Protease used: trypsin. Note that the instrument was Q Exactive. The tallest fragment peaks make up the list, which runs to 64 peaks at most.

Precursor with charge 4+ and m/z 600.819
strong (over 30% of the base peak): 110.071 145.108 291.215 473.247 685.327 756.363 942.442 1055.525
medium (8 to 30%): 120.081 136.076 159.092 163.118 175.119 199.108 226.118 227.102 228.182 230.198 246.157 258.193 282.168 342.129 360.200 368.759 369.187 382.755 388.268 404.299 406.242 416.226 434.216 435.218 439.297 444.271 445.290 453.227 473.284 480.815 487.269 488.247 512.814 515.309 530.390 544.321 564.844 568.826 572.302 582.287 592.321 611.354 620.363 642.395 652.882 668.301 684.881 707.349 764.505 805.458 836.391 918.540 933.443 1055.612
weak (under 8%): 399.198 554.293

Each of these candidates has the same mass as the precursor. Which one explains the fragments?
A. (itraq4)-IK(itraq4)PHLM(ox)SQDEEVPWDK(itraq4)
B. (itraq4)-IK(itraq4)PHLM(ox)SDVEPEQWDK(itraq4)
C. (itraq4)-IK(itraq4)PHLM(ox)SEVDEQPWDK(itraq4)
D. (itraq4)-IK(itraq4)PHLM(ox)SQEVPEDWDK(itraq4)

(D)
Matched fragment ions of the b and y series: 11 for A, 10 for B, 10 for C and 15 for D.

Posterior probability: 99%
Annotated peaks: 110.071 (Imm-H), 145.108 (intact tag), 159.092 (Imm-W), 230.198 (a1), 258.193 (b1), 291.215 (y1), 342.129 (int(PED)), 382.755 (b4^2), 406.242 (y2), 439.297 (b5^2), 512.814 (b6^2), 530.390 (b2), 592.321 (y3), 611.354 (b8-H2O^2), 620.363 (b8^2), 684.881 (b9^2), 707.349 (y4), 764.505 (b4), 836.391 (y5), 933.443 (y6), 1055.525 (b15^2)